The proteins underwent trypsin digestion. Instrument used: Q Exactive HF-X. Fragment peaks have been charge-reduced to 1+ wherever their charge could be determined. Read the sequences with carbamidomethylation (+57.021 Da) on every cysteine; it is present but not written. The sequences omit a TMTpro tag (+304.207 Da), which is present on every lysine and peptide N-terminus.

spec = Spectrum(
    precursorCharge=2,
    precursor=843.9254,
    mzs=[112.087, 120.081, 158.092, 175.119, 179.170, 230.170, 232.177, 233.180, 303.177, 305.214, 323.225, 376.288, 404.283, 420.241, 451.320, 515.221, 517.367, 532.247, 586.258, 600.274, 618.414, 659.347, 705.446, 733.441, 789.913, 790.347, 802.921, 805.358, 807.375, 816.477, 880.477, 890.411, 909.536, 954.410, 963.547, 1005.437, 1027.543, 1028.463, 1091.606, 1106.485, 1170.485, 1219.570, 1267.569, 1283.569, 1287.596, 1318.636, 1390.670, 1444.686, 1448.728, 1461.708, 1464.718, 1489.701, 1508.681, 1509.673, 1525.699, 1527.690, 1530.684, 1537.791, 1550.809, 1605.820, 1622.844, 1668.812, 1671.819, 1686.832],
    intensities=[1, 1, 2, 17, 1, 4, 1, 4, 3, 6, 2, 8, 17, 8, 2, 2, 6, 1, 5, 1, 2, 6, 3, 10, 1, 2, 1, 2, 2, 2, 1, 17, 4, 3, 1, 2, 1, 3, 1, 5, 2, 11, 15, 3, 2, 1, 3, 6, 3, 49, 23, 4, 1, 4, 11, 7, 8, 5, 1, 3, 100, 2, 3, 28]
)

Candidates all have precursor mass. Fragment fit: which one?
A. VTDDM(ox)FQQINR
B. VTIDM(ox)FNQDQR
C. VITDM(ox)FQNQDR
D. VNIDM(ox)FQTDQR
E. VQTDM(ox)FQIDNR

C: VITDM(ox)FQNQDR.

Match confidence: 0.99
Matched peaks:
112.087	immonium R-NH3
120.081	immonium F
158.092	y1-NH3
175.119	y1
305.214	whole tag
376.288	a1
404.283	b1
515.221	y4-NH3
517.367	b2
532.247	y4
618.414	b3
705.446	a4
733.441	b4
790.347	y6-NH3
807.375	y6
816.477	b5-CH4SO
880.477	b5
890.411	y7-CH4SO
954.410	y7
963.547	b6-CH4SO
1005.437	y8-CH4SO
1027.543	b6
1091.606	b7-CH4SO
1106.485	y9-CH4SO
1170.485	y9
1219.570	y10-CH4SO
1283.569	y10
1448.728	b10-CH4SO